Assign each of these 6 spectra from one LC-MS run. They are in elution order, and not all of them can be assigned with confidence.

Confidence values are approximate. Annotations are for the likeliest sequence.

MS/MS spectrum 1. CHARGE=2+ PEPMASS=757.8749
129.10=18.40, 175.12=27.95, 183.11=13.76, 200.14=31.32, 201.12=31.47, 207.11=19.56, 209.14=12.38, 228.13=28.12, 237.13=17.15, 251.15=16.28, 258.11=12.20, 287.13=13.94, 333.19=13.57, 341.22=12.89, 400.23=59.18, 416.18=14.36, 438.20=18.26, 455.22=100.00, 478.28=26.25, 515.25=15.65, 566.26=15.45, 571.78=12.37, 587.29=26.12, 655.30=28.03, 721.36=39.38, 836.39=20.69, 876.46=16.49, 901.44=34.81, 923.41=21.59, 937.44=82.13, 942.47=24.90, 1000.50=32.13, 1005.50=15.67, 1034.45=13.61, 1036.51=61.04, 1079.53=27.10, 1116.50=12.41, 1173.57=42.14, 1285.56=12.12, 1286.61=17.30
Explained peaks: {"455.22": "y4+", "655.30": "y6+ +AE", "901.44": "y8+ +FV", "1000.50": "y9+ +V", "287.13": "b3+ +TGQ", "416.18": "b4+ +E", "515.25": "b5+ +V", "129.10": "y1-H2O+", "438.20": "y4-NH3+", "566.26": "y5-H2O+"}
Possible identities:
- TGQEVVFVAEPD[Dehydrated]NK, probability 25%

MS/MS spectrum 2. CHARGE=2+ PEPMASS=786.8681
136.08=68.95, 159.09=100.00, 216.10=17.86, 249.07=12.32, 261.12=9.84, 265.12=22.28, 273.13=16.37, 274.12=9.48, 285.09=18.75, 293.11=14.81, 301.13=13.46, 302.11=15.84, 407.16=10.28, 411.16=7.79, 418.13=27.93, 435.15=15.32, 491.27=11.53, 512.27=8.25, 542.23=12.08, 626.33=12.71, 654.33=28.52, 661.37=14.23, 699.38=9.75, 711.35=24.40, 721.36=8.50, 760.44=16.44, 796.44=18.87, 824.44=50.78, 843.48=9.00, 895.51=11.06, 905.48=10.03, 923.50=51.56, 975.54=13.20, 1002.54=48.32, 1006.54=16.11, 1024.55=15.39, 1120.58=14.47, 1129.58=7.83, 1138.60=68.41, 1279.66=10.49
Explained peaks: {"249.07": "y2+ +DD", "435.15": "y3+ +W", "261.12": "b2+ +YP", "923.50": "b8+", "1024.55": "b9+ +T", "1138.60": "b10+ +N", "905.48": "b8-H2O+", "1006.54": "b9-H2O+", "1120.58": "b10-H2O+", "654.33": "b11-NH3++", "711.35": "b12-H2O++", "895.51": "a8+", "216.10": "internal TN", "273.13": "internal NW-CO", "274.12": "internal WD-CO", "301.13": "internal NW", "302.11": "internal WD", "136.08": "immonium Y", "159.09": "immonium W"}
Possible identities:
- YPIEHGIITNWDD, probability 85%
Specificity: one end was not made by the enzyme

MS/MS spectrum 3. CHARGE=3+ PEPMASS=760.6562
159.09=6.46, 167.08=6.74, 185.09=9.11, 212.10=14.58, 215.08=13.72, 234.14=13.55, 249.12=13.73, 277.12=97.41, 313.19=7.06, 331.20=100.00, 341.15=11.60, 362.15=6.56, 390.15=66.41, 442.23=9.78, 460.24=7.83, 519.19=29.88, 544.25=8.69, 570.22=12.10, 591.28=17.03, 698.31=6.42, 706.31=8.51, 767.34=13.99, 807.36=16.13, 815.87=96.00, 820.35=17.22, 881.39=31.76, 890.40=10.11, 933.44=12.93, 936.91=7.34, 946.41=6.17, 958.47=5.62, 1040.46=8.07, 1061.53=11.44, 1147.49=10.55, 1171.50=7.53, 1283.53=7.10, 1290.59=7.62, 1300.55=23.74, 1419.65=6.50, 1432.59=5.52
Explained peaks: {"234.14": "y2+ +SK", "331.20": "y3+ +P", "460.24": "y4+ +E", "591.28": "y5+ +M", "706.31": "y6+ +D", "820.35": "y7+ +N", "933.44": "y8+ +L", "1061.53": "y9+ +K", "1290.59": "y11+ +ND", "767.34": "y13++ +NE", "815.87": "y14++ +P", "881.39": "y15++ +M", "390.15": "b3+ +C[Pyro-carbamidomethyl]VF", "519.19": "b4+ +E", "313.19": "y3-H2O+", "442.23": "y4-H2O+", "807.36": "y14-NH3++", "936.91": "y16-H2O++", "215.08": "a2+", "362.15": "a3+", "167.08": "internal PS-H2O", "185.09": "internal PS", "212.10": "internal PN", "249.12": "internal FE-CO", "277.12": "internal FE", "341.15": "internal PNE", "570.22": "internal PNEND", "698.31": "internal PNENDK"}
Possible identities:
- C[Pyro-carbamidomethyl]VFEMPNENDKLNDMEPSK, probability 70%

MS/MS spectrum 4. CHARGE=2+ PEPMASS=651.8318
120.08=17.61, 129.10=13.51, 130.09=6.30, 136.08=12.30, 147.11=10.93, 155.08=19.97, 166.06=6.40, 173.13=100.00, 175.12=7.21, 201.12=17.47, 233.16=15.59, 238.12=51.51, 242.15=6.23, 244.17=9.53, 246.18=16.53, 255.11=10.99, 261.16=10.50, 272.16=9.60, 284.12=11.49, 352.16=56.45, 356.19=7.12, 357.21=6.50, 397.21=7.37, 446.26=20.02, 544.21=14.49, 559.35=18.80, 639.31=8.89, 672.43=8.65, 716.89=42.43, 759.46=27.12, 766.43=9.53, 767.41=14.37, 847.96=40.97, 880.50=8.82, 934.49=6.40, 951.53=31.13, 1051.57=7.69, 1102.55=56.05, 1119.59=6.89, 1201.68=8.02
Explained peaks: {"147.11": "y1+ +K", "246.18": "y2+ +V", "446.26": "y4+ +AE", "559.35": "y5+ +I", "672.43": "y6+ +I", "759.46": "y7+ +S", "1102.55": "y10+ +D[Dehydrated]MD", "201.12": "b2+ +SL", "544.21": "b5+ +D[Dehydrated]MD", "129.10": "y1-H2O+", "130.09": "y1-NH3+", "357.21": "y3-H2O+", "173.13": "a2+"}
Possible identities:
- SLD[Dehydrated]MDSIIAEVK, probability 50%
- SLDMD[Dehydrated]SIIAEVK, probability 40%
Positional isomers that this scan does not fully resolve.

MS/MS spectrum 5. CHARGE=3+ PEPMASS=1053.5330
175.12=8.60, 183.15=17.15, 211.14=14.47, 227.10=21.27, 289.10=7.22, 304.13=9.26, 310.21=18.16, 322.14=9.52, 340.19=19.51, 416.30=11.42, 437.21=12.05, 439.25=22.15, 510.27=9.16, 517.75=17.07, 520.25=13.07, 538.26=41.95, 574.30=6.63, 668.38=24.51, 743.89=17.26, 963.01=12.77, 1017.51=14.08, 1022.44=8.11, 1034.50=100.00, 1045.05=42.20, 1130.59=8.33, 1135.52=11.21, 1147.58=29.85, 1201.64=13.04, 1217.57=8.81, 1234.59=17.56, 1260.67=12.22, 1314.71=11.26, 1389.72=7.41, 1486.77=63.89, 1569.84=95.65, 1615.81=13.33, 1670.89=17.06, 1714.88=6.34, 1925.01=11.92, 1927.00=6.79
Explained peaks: {"175.12": "y1+ +R", "416.30": "y3+ +LK", "668.38": "y5+ +HD", "1034.50": "y9+", "517.75": "y9++", "1147.58": "y10+ +L", "574.30": "y10++", "1260.67": "y11+ +I", "1389.72": "y12+ +E", "1486.77": "y13+ +P", "743.89": "y13++", "1615.81": "y14+ +E", "1714.88": "y15+ +V", "1925.01": "y17+ +PI", "963.01": "y17++", "322.14": "b3+ +YAS", "1022.44": "b9+", "1135.52": "b10+ +I", "1234.59": "b11+ +V", "304.13": "b3-H2O+", "183.15": "internal PI-CO", "211.14": "internal PI", "227.10": "internal EP", "289.10": "internal C[Carbamidomethyl]Q", "310.21": "internal IVP", "340.19": "internal PEI", "439.25": "internal PIVE"}
Possible identities:
- YASIC[Carbamidomethyl]QQNGIVPIVEPEILPD[Dehydrated]GDHDLKR, probability 45%
- YASIC[Carbamidomethyl]QQNGIVPIVEPEILPDGD[Dehydrated]HDLKR, probability 45%
Positional isomers that this scan does not fully resolve.

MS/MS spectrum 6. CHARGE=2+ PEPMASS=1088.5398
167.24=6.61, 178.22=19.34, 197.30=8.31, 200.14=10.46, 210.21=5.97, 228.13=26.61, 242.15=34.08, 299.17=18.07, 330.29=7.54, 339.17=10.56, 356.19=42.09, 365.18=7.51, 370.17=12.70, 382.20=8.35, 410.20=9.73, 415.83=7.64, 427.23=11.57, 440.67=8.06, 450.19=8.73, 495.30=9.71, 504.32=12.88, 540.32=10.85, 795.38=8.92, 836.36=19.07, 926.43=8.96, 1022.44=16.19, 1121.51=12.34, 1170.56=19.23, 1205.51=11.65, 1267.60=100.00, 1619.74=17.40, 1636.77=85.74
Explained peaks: {"795.38": "y7+", "926.43": "y8+ +M", "1170.56": "y10+ +PF", "1267.60": "y11+ +P", "1636.77": "y15+", "242.15": "b2+ +LQ", "356.19": "b3+ +N", "540.32": "b5+ +LA", "1619.74": "y15-NH3+", "339.17": "b3-NH3+", "200.14": "internal NL-CO", "228.13": "internal NL", "299.17": "internal NLA", "370.17": "internal PGTN", "410.20": "internal TNPP", "427.23": "internal QNLA"}
Possible identities:
- LQNLAPGTNPPFMTFDGEVK, probability 90%
Specificity: one end was not made by the enzyme

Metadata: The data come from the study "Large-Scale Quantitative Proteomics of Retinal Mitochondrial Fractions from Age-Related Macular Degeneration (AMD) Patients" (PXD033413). Material from Homo sapiens was analysed. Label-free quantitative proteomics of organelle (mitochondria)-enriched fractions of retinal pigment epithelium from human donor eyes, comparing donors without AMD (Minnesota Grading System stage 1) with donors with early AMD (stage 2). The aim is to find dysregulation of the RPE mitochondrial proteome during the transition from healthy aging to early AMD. Sample conditions: material: retinal pigment epithelium, organelle-enriched fraction; clinical group: early AMD (Minnesota Grading System stage 2). The enzyme used for digestion was trypsin. The data come from Orbitrap Fusion Lumos.